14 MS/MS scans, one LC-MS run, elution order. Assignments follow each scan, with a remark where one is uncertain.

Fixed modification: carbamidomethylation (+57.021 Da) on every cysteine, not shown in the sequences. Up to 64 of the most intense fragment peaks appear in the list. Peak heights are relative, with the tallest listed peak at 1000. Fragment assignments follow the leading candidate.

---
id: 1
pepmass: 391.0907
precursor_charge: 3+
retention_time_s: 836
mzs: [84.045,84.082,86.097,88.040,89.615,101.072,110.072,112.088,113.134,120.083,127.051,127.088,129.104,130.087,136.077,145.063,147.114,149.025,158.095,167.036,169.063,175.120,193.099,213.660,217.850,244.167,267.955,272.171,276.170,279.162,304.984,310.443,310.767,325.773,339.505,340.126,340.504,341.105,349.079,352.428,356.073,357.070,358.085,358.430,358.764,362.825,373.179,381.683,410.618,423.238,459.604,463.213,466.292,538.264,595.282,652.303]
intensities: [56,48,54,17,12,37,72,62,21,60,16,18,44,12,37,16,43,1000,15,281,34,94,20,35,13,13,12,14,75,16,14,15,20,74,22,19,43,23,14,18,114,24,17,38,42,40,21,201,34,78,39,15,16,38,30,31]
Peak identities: no ion series assigned
Plausible peptides: no reliable match

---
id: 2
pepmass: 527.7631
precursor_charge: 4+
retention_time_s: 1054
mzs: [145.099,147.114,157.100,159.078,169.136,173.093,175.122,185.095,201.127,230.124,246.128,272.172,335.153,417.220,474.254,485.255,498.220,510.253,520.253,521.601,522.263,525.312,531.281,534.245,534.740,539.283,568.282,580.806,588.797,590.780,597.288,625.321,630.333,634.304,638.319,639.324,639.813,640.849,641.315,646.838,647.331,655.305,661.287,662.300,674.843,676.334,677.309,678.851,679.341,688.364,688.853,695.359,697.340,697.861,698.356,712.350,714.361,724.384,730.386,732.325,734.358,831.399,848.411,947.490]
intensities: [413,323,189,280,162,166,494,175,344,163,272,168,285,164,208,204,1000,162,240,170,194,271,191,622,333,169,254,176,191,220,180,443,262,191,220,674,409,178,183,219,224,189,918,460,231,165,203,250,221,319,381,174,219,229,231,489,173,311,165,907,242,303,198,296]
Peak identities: 175.122 y1 +R; 335.153 y2 +C; 498.220 y3 +Y; 661.287 y4 +Y; 732.325 y5 +A; 173.093 b2 +TA; 639.324 b11++; 688.853 b12++ +V; 724.384 b13++ +A; 641.315 y10-NH3++; 831.399 y13-NH3++; 145.099 a2
Plausible peptides: {"TAQEHDKRDPVVAYYCR": "good, 90%"}
Calculated mass: 2106.9905 Da
Explained intensity: 32%
Taxon: Homo sapiens

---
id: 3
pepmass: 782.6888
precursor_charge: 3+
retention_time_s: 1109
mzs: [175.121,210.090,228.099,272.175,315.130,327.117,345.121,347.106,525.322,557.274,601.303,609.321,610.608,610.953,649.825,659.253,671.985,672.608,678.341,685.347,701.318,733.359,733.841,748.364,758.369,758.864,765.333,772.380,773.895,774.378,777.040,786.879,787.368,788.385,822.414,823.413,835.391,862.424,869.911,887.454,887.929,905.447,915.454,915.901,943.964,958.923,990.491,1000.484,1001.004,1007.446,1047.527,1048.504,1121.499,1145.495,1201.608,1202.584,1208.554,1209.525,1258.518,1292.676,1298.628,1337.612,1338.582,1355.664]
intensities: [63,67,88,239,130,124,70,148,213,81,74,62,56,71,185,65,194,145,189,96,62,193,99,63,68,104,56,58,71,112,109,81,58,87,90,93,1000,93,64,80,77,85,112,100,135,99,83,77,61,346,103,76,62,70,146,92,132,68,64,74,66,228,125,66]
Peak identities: no ion series assigned
Plausible peptides: unidentified

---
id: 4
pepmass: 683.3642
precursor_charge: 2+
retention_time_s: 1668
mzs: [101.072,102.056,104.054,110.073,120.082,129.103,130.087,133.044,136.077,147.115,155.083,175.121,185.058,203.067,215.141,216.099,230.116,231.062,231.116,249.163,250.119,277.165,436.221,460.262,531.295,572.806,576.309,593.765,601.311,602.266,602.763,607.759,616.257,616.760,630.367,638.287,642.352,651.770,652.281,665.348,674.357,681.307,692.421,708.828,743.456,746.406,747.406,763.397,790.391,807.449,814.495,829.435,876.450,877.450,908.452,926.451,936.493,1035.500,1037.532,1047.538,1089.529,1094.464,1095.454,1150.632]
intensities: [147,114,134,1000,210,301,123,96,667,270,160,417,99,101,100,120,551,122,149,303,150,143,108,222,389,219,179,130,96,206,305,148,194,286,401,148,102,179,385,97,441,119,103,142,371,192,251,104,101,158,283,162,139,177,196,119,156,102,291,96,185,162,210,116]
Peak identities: no ion series assigned
Plausible peptides: no reliable match

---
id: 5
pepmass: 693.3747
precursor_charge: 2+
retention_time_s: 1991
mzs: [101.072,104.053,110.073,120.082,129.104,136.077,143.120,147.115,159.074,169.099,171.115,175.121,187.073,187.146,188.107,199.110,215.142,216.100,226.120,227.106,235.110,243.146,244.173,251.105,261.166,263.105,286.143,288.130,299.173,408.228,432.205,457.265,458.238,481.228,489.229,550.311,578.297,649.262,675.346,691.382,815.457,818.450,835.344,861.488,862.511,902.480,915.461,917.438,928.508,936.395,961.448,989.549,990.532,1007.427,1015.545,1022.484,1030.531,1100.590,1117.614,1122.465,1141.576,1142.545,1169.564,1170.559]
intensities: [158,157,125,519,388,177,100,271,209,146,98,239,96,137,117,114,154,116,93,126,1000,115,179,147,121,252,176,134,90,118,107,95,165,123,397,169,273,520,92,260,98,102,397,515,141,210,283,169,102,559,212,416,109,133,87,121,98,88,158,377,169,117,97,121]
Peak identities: 147.115 y1 +K; 129.104 y1-H2O; 104.053 immonium M; 110.073 immonium H; 136.077 immonium Y
Plausible peptides: {"IDAMHGVVGPYVK": "speculative, 30%", "something else": "fair, 70%"}

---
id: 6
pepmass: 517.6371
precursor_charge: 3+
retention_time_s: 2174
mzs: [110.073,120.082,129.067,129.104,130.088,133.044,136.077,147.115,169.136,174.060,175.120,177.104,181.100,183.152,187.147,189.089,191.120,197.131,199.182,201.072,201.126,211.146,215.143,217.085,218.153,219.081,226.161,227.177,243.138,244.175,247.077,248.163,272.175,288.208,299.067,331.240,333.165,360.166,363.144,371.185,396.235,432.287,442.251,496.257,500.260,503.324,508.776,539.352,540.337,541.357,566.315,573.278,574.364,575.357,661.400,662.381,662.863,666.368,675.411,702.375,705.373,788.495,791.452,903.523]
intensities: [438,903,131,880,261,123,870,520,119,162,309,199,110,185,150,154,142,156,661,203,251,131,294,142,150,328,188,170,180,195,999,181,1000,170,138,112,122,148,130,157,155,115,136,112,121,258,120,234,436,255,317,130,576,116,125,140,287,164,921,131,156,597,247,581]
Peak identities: no ion series assigned
Plausible peptides: none found

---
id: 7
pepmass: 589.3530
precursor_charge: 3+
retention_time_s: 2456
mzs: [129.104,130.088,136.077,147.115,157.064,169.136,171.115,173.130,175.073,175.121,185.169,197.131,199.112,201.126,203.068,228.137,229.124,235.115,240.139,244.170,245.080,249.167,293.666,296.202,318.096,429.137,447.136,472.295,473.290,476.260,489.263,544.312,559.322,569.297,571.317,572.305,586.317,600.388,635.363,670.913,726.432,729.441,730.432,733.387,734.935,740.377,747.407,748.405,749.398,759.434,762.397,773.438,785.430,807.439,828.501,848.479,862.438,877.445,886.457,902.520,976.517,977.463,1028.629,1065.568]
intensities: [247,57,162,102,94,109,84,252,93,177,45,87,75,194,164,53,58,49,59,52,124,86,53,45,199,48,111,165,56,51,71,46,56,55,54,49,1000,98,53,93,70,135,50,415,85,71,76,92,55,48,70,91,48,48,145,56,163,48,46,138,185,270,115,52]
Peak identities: 175.121 y1 +R; 472.295 y4 +PVT; 600.388 y5 +K; 729.441 y6 +E; 828.501 y7 +V; 1028.629 y9 +SI; 670.913 y13++; 734.935 y14++ +Q; 199.112 b2 +TP; 228.137 y4-NH3++; 726.432 y14-NH3++; 807.439 b9-H2O; 171.115 a2
Plausible peptides: {"TPVQAAAVSIVEKPVTR": "good, 90%"}
Calculated mass: 1765.0098 Da
Explained intensity: 18%
Taxon: Homo sapiens

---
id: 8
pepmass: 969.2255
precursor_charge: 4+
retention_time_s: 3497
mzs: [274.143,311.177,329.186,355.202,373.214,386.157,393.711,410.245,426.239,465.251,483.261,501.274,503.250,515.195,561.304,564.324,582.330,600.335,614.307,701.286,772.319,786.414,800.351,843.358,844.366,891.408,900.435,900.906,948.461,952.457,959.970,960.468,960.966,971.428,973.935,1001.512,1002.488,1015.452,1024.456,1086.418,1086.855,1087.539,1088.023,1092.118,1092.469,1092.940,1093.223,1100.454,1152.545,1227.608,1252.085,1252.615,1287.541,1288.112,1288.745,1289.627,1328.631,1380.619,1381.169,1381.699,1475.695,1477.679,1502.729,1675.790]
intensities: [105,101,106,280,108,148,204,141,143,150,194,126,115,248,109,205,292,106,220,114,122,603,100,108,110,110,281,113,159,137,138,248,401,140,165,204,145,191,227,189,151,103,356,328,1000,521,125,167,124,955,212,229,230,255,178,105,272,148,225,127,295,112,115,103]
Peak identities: no ion series assigned
Plausible peptides: unknown

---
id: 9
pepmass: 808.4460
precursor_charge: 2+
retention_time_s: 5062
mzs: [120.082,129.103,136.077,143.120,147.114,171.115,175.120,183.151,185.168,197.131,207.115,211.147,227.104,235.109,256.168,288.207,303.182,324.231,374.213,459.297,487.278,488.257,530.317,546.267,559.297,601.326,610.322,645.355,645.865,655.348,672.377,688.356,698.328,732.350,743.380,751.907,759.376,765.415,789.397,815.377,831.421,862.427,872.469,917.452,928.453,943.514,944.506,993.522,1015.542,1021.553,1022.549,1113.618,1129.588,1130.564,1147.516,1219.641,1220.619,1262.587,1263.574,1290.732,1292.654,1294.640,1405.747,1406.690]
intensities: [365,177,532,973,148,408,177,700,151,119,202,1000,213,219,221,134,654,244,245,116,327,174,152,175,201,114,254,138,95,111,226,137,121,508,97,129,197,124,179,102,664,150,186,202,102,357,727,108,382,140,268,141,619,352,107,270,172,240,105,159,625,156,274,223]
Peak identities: 147.114 y1 +K; 1113.618 y11; 688.356 b7; 759.376 b8 +A; 129.103 y1-H2O; 211.147 b2-NH3
Plausible peptides: {"VKM[Oxidation]AGGQAAAALPTWK": "speculative, 30%", "PIKM[Oxidation]EQTALSPEVR via the M+1 peak": "speculative, 10%", "something else": "tentative, 60%"}
The evidence is split between these peptides.

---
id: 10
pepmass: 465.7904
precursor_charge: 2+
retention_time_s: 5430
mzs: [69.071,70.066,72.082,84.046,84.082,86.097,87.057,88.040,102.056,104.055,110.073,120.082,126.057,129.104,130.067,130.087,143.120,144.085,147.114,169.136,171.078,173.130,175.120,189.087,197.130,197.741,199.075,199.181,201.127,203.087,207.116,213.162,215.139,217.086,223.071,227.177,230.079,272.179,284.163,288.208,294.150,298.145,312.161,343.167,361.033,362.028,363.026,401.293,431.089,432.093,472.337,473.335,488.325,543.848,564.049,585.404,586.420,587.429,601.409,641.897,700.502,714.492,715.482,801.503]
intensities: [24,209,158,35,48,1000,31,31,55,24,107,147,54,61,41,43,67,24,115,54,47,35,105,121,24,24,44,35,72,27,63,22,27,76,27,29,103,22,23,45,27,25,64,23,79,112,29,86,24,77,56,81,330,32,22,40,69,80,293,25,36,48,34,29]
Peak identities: no ion series assigned
Plausible peptides: unknown

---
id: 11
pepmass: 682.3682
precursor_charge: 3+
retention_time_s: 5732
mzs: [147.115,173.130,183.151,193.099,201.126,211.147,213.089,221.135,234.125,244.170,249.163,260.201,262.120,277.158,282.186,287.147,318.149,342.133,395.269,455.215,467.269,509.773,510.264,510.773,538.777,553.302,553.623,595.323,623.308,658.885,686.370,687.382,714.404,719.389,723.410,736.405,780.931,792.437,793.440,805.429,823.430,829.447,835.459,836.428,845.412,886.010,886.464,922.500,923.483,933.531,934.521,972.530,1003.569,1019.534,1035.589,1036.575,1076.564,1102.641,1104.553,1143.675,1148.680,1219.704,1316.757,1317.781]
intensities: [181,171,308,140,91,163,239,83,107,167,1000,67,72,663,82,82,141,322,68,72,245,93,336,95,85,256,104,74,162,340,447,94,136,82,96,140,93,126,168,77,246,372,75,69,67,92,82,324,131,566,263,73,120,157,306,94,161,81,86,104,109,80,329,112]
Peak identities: no ion series assigned
Plausible peptides: no peptide assigned

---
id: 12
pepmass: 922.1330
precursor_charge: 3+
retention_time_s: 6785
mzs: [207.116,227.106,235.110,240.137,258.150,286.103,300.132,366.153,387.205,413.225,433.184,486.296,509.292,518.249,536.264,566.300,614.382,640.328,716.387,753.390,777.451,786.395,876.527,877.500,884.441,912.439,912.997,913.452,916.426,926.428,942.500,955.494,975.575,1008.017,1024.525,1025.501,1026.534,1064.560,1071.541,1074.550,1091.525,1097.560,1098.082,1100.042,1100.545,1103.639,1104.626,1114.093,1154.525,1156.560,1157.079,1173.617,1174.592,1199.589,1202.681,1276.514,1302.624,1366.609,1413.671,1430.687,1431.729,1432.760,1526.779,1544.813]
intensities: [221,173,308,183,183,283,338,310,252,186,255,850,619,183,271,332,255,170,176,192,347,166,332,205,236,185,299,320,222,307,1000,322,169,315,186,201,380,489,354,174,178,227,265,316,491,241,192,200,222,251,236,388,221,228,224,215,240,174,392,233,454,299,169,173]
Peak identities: 1431.729 y12; 1544.813 y13 +L; 1430.687 b11; 1074.550 y9-NH3; 1526.779 y13-H2O; 387.205 b3-H2O; 1413.671 b11-NH3; 916.426 precursor-NH3+++
Plausible peptides: {"LQYDVYQYFLPENDLTEEMLLK": "speculative, 35%", "something else": "fair, 65%"}

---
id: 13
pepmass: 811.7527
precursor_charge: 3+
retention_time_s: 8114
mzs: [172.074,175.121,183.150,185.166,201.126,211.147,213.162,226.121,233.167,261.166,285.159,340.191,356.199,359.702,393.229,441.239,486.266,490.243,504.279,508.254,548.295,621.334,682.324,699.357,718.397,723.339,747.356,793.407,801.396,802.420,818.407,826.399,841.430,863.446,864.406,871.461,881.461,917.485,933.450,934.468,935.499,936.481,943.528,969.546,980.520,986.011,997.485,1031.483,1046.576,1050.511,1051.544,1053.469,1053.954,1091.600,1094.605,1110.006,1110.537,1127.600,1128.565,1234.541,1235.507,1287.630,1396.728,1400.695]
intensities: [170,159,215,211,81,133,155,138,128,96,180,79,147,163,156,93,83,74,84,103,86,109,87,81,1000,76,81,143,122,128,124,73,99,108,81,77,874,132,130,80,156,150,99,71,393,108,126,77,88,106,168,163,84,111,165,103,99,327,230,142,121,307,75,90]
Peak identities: 285.159 y5++; 1127.600 y10; 508.254 b10++; 935.499 y8-H2O; 936.481 y8-NH3; 1110.537 y10-NH3; 1400.695 y12-H2O; 997.485 b10-H2O
Plausible peptides: {"GEGDLSQLSKQYSSRDLPSHTK": "tentative, 50%", "something else": "tentative, 50%"}

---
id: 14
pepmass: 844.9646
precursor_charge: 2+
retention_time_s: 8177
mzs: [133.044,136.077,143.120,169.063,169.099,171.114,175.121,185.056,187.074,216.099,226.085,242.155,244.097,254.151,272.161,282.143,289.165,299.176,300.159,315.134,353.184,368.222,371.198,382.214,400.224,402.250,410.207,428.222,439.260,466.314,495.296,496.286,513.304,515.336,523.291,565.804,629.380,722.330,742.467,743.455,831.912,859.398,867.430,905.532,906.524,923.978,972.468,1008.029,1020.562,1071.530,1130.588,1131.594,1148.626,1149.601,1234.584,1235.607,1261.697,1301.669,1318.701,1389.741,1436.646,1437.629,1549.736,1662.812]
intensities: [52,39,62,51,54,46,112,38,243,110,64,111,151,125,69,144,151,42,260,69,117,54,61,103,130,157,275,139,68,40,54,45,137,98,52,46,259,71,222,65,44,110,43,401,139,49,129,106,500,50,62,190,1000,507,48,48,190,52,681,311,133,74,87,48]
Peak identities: no ion series assigned
Plausible peptides: unassigned

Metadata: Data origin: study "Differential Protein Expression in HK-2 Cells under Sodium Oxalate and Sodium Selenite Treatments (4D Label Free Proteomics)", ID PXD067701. The sample under study is from Homo sapiens. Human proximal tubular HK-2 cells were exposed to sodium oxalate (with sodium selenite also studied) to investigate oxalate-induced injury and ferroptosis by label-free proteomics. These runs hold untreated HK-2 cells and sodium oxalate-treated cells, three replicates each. Recorded for this sample: strain: HK-2; material: cells. Cleavage enzyme: trypsin. Instrument: Q Exactive; fragmentation: HCD.